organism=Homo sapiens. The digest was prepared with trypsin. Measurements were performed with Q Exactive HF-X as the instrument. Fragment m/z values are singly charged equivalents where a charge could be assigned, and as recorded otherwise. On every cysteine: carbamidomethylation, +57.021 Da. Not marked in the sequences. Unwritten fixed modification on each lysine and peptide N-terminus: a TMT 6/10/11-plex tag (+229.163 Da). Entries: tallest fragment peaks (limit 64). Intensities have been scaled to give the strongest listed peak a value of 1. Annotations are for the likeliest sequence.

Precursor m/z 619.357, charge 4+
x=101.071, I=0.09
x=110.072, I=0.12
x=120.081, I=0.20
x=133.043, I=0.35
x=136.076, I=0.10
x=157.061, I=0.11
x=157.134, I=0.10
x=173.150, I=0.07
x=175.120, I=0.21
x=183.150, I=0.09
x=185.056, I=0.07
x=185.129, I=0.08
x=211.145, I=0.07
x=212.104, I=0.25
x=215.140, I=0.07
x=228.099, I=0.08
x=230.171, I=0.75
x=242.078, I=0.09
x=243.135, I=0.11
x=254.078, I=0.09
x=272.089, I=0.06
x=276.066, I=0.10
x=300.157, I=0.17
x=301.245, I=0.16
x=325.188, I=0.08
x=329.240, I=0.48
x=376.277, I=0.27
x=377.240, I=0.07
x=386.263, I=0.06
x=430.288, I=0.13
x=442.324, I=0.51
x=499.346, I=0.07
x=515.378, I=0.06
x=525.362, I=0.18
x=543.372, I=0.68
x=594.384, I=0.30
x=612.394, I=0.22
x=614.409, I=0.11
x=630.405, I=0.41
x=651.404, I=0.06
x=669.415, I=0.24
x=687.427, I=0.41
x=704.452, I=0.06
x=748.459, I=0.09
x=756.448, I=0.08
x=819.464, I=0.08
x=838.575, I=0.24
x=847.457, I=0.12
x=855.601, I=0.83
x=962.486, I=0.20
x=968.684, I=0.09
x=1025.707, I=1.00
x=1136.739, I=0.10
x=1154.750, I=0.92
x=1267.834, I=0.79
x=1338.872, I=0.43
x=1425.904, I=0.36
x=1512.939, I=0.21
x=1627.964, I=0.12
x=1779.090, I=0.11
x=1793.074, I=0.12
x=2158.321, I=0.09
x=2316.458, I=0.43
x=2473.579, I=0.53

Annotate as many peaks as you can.
imm. C(cam) (133.043) | AL-CO internal (157.134) | y(1) (175.120) | LP-CO internal (183.150) | AL internal (185.129) | LP internal (211.145) | LT internal (215.140) | intact tag (230.171) | LE internal (243.135) | CD internal (276.066) | LEG internal (300.157) | a(1) (301.245) | b(1) (329.240) | b(2) (442.324) | a(3) (515.378) | b(3)-H2O (525.362) | b(3) (543.372) | b(4)-H2O (612.394) | b(4) (630.405) | b(5)-H2O (669.415) | b(5) (687.427) | y(11)-H2O²⁺ (704.452) | y(12)-NH3²⁺ (748.459) | a(6) (819.464) | y(5)-NH3 (838.575) | b(6) (847.457) | y(5) (855.601) | b(7) (962.486) | y(6) (968.684) | y(7) (1025.707) | y(8)-H2O (1136.739) | y(8) (1154.750) | y(9) (1267.834) | y(10) (1338.872) | y(11) (1425.904) | y(12) (1512.939) | y(13) (1627.964)

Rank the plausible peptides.
VLTSGCDSSALEGLPLIKR (confidence 99%)

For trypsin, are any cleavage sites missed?
No cut occurred after K18, so the count is 1.

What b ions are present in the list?
b1, b2, b3, b4, b5, b6 and b7.